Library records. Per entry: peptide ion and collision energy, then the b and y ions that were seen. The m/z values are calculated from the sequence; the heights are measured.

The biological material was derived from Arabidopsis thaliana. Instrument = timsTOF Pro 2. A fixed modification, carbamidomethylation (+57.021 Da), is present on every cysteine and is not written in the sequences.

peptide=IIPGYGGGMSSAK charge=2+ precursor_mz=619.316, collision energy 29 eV
	381.250; 44% (b4)
	580.276; 100% (y6)
	637.297; 58% (y7)
	694.319; 69% (y8)
	857.382; 51% (y9)
	914.404; 37% (y10)
	1011.456; 48% (y11)

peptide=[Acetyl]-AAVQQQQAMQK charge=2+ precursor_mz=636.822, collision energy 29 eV
	284.160; 75% (b3)
	406.212; 85% (y3)
	477.249; 45% (y4)
	540.278; 29% (b5)
	605.308; 100% (y5)
	733.366; 47% (y6)
	796.395; 50% (b7)
	861.425; 51% (y7)
	867.432; 54% (b8)
	989.483; 52% (y8)
	1088.552; 24% (y9)

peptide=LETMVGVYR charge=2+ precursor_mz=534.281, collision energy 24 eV
	344.182; 74% (b3)
	494.272; 100% (y4)
	593.341; 37% (y5)
	724.381; 48% (y6)
	825.429; 29% (y7)
	954.471; 5% (y8)

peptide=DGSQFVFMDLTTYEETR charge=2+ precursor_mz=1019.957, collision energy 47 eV
	534.252; 43% (y4)
	535.215; 66% (b5)
	634.283; 100% (b6)
	781.352; 45% (b7)
	798.363; 32% (y6)
	1012.495; 47% (y8)
	1027.419; 54% (b9)
	1127.521; 32% (y9)
	1258.562; 51% (y10)
	1405.630; 49% (y11)
	1504.699; 52% (y12)

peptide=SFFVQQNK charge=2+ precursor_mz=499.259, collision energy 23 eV
	235.108; 37% (b2)
	261.156; 33% (y2)
	382.176; 17% (b3)
	389.214; 43% (y3)
	517.273; 32% (y4)
	616.341; 35% (y5)
	737.362; 23% (b6)
	763.410; 100% (y6)

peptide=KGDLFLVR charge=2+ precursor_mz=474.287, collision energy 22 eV
	274.187; 78% (y2)
	414.235; 47% (b4)
	534.340; 89% (y4)
	647.424; 64% (y5)
	674.387; 82% (b6)
	762.451; 46% (y6)
	819.472; 100% (y7)